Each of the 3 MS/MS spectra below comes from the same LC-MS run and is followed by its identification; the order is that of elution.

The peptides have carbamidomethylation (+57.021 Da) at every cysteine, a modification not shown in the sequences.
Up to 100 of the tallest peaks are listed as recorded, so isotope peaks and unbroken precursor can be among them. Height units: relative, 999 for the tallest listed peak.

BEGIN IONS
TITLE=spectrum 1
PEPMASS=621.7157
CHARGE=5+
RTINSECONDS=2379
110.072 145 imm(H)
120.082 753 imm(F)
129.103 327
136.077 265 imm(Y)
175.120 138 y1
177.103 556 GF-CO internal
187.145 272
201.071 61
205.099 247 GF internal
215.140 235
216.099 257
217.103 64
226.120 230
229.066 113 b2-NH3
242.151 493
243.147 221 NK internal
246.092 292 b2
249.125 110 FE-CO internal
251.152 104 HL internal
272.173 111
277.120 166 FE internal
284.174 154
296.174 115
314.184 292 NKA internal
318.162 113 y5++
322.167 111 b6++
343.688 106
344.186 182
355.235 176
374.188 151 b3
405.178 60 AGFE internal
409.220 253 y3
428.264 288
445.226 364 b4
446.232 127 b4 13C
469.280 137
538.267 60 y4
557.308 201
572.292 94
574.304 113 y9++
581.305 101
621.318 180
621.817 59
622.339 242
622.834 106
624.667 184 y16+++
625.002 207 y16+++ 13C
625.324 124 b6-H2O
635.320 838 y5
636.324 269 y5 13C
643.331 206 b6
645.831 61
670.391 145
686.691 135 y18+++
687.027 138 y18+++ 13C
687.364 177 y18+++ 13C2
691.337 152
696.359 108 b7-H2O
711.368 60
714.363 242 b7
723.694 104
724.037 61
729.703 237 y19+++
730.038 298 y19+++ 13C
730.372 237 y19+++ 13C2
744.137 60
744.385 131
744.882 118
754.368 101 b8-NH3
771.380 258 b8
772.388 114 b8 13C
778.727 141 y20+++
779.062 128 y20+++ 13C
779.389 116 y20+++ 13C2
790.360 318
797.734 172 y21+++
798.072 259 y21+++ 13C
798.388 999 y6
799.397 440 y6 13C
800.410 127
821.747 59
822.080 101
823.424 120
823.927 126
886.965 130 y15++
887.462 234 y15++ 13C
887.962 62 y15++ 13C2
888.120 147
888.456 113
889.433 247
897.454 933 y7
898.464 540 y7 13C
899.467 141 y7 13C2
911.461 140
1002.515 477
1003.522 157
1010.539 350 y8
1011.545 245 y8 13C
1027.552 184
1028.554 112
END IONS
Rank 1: MNKAPTAGFEADVGTKTTHHLVYPESFR (confidence 99%)
Calculated mass: 3103.5186 Da; Error: +7.6 ppm

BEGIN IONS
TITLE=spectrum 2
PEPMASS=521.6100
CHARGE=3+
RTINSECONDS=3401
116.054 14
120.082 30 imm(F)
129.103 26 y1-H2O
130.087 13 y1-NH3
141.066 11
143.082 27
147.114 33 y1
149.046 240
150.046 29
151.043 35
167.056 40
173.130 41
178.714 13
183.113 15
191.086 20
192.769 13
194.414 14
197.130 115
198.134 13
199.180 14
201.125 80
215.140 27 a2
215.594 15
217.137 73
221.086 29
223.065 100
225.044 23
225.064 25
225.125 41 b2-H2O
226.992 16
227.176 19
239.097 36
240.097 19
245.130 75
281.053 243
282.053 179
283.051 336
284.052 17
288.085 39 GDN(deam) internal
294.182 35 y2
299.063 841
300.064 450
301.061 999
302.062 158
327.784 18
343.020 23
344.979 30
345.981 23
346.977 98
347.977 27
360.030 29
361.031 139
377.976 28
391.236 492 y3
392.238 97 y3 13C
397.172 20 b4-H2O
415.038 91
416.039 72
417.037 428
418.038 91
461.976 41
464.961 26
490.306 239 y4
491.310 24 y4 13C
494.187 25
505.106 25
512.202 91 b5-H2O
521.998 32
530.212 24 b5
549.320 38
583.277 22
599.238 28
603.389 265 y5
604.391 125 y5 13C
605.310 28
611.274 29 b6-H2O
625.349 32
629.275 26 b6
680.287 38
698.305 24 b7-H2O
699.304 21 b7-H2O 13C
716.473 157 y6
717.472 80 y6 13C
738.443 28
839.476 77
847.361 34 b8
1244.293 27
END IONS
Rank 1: ELGDN(deam)VSMILVPFK (confidence 90%)
Calculated mass: 1561.8062 Da; Error: +1.3 ppm

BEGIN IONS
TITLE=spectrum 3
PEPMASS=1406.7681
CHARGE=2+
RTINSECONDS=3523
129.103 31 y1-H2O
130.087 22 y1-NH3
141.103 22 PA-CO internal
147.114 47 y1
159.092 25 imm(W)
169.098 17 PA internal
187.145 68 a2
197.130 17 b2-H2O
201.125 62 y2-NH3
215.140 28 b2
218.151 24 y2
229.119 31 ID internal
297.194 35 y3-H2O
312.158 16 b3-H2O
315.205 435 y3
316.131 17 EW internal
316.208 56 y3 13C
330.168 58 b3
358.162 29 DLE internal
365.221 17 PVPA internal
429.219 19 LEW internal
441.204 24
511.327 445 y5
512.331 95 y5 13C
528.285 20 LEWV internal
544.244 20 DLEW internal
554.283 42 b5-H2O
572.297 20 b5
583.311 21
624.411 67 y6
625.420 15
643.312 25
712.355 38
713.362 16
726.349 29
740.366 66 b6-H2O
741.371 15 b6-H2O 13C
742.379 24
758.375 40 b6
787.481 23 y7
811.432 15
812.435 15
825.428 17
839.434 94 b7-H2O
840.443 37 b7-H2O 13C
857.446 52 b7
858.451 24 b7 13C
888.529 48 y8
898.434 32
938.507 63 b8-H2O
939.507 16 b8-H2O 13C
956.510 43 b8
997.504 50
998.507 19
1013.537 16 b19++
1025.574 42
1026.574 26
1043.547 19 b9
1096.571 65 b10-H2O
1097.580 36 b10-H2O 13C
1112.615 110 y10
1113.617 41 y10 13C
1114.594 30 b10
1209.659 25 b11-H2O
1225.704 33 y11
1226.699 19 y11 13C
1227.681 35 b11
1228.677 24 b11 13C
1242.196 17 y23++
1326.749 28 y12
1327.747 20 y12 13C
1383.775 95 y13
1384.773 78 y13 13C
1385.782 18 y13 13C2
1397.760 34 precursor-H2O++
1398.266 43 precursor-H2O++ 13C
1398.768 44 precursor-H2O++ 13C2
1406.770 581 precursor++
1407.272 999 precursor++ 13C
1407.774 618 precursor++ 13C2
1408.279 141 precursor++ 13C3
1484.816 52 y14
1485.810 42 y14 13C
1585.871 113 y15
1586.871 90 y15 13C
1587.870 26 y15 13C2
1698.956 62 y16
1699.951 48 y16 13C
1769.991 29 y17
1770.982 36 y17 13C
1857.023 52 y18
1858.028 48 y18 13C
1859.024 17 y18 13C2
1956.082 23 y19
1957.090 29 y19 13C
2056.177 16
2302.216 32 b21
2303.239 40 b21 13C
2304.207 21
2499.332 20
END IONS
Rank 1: TIDLEWVVSAITTGTISHTYIPVPAK (confidence 99%)
Calculated mass: 2811.5058 Da; Error: +5.6 ppm

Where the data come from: Sample organism: Homo sapiens. The protein sample was treated with trypsin for digestion. Tandem mass spectra were obtained by HCD.